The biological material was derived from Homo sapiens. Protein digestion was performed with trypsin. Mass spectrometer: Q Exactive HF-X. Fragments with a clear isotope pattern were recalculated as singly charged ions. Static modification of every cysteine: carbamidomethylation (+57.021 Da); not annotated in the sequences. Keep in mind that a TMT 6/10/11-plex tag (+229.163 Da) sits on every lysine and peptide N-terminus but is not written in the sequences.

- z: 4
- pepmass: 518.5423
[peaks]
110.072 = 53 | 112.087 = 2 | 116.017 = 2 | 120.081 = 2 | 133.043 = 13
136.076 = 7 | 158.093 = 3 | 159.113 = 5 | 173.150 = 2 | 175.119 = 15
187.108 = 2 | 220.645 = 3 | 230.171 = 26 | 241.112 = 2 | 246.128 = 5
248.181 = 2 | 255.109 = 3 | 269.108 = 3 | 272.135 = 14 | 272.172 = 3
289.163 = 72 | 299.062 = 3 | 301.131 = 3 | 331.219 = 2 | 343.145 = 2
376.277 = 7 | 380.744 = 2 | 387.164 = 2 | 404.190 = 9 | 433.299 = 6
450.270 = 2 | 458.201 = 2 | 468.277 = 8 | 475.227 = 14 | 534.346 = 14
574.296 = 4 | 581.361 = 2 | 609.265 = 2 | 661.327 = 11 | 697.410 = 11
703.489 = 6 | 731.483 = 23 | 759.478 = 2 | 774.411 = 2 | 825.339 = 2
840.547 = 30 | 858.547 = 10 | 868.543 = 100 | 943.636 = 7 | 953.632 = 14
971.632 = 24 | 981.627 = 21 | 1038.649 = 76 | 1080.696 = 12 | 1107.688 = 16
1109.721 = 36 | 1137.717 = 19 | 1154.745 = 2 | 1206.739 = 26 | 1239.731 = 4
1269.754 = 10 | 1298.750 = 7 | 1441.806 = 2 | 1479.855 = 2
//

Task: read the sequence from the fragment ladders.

The precursor, m/z 518.5423 with charge state 4+, has neutral mass 2070.140 Da.

y series from the C-terminal end, starting value H2O + H+ (19.018):
y1 175.119: +156.101 = R
y2 289.163: +114.044 = N
y3 404.190: +115.027 = maybe D
y4 475.227: +71.037 = A
y5 574.296: +99.069 = V
y6 661.327: +87.031 = S
y7 774.411: +113.084 = L/I
What is left from the last y ion to MH+: 1296.74 = a gap (residues unknown)

From a start of one proton (1.007), the b ions read from the N-terminal end:
b? 731.483: +730.476 = a gap (residues unknown)
b? 868.543: +137.060 = H
b? 981.627: +113.084 = L/I
b? 1038.649: +57.022 = G
b? 1137.717: +99.068 = V

Between the cleavages of b 1137.717 and y 774.411, by the precursor mass: 160.03 = C(+57.02)

Putting the steps together: <gap 730.476>HLGVCLSVA<gap 115.027>NR. This is not a full sequence. L is written for L/I.

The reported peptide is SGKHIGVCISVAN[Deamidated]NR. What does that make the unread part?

730.476 Da is [TMT6plex]-SGK[TMT6plex], whose residues add up to 730.474.
115.027 Da is N[Deamidated], whose residues add up to 115.027.
Total: 2070.141 Da calculated, 2070.140 Da from the precursor.

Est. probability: 0.98
Identified fragments: 110.072 = immonium H, 112.087 = immonium R-NH3, 133.043 = immonium C(cam), 158.093 = y1-NH3, 159.113 = int(SV-CO), 175.119 = y1, 187.108 = int(SV), 230.171 = whole tag, 272.135 = y2-NH3, 289.163 = y2, 387.164 = y3-NH3, 404.190 = y3, 458.201 = y4-NH3, 475.227 = y4, 574.296 = y5, 661.327 = y6, 697.410 = b9-NH3++, 703.489 = a3, 731.483 = b3, 774.411 = y7, 840.547 = a4, 868.543 = b4, 953.632 = a5, 981.627 = b5, 1038.649 = b6, 1109.721 = a7, 1137.717 = b7, 1479.855 = b10-H2O